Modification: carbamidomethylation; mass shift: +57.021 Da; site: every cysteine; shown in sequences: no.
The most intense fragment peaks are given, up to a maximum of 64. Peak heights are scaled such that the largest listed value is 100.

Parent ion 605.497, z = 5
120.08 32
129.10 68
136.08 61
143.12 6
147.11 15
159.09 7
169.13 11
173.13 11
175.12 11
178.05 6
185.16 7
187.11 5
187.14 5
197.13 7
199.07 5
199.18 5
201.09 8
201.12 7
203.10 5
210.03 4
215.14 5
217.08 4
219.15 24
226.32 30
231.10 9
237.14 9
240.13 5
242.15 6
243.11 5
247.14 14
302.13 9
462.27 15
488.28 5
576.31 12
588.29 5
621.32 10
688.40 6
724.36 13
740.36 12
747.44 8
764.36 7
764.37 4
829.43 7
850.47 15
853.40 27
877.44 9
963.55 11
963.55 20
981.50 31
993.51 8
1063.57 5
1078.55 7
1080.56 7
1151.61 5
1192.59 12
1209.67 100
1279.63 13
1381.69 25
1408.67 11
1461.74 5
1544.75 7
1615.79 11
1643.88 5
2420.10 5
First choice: KLLEAHEEQNSEAYTEAVKEFDSISR
Est. probability: 0.99
Close rivals: n/a
Molecular formula: C130H203N35O48 | Calculated mass: 3022.4520 Da | Bond coverage: 13 of 25 | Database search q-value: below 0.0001 | Species: Rattus norvegicus
Assigned peaks:
y1: 175.12
y4: 462.27
y6: 724.36
y7: 853.40
y8: 981.50
y9: 1080.56
y10: 1151.61
y10 2+: 576.31
y12: 1381.69
y13: 1544.75
y14: 1615.79
b9: 1078.55
b10: 1192.59
b11: 1279.63
b12: 1408.67
b13 2+: 740.36
y13-NH3 2+: 764.37
b3-H2O 2+: 169.13
b10-NH3 2+: 588.29
internal-TEA: 302.13
F immonium: 120.08
Y immonium: 136.08

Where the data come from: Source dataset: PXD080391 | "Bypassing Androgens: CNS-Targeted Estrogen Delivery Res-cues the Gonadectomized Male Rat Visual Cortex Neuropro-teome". Sampled organism(s): Rattus norvegicus. The study asks how androgen deprivation by orchiectomy changes the visual cortex proteome of male Brown Norway rats. It also tests whether brain-targeted estradiol delivery from DHED prodrug eye drops reverses these changes. The discovery comparison is intact (naive) versus orchiectomized rats, n=5 each; a second set compares orchiectomized rats given DHED or vehicle eye drops for 21 days. Sample details: strain: Brown Norway; material: visual cortex. Proteolysis was carried out with trypsin. Acquisition instrument: Orbitrap Exploris 480.